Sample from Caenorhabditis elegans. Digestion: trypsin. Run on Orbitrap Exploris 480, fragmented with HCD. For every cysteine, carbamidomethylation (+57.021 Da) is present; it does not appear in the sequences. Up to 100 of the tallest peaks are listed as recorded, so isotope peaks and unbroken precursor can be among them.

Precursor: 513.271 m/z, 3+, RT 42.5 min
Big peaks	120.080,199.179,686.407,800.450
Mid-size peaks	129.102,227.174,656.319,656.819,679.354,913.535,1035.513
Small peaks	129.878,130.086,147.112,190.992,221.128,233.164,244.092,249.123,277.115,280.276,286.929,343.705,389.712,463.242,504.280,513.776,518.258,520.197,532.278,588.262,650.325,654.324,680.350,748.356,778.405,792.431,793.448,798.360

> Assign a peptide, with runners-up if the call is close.
IIFENEIFNDRK
P(correct): 0.99
Other possibilities: none in contention

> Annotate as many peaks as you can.
* 147.11 = y1
* 532.28 = y4
* 679.35 = y5
* 792.43 = y6
* 1035.51 = y8
* 518.26 = y8²⁺
* 656.32 = y10²⁺
* 227.17 = b2
* 129.10 = y1-H2O
* 130.09 = y1-NH3
* 199.18 = a2
* 244.09 = int. EN
* 249.12 = int. FE-CO
* 277.12 = int. FE
* 520.20 = int. FENE
* 120.08 = immonium F
* 656.82 = y10²⁺+i

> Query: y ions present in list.
y1, y4, y5, y6, y8 and y10.

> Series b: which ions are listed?
b2.